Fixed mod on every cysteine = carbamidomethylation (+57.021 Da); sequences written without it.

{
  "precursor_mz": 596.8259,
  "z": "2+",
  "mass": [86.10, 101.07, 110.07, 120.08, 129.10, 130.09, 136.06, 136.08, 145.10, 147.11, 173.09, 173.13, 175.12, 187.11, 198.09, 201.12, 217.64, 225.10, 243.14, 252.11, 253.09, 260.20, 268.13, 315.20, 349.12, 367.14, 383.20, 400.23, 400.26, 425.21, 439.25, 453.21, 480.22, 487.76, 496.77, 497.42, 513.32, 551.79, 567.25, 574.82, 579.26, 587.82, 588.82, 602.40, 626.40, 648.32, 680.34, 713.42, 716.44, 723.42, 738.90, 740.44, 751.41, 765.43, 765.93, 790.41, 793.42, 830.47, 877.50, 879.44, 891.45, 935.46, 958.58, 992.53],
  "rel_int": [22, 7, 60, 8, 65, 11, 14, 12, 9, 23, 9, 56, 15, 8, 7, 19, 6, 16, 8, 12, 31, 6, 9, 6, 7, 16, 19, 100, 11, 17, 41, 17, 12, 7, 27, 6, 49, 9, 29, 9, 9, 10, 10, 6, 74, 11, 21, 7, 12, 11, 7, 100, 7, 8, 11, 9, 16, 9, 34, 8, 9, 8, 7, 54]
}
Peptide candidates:
1. (ac)-DVKKLNDYR (prob. 0.85)
2. something unlisted (prob. 0.15)
Modifications: acetylation on the N-terminus
Error: +10.4 ppm
Backbone bonds with an ion: 4 of 8
Ions assigned: immonium L/I at 86.10 | immonium Y at 136.08 | y1 at 175.12 | y3 at 453.21 | b4 at 513.32 | y4 at 567.25 | prec-H2O²⁺ at 587.82 | b5 at 626.40 | y5 at 680.34 | b6-NH3 at 723.42 | b6 at 740.44 | y6-H2O at 790.41

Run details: Sample species: Borreliella burgdorferi. Experimental condition: run type: fraction series; strain: B31-5A4; extract: total proteome, high pH reversed-phase fractionation; fraction: fraction 2.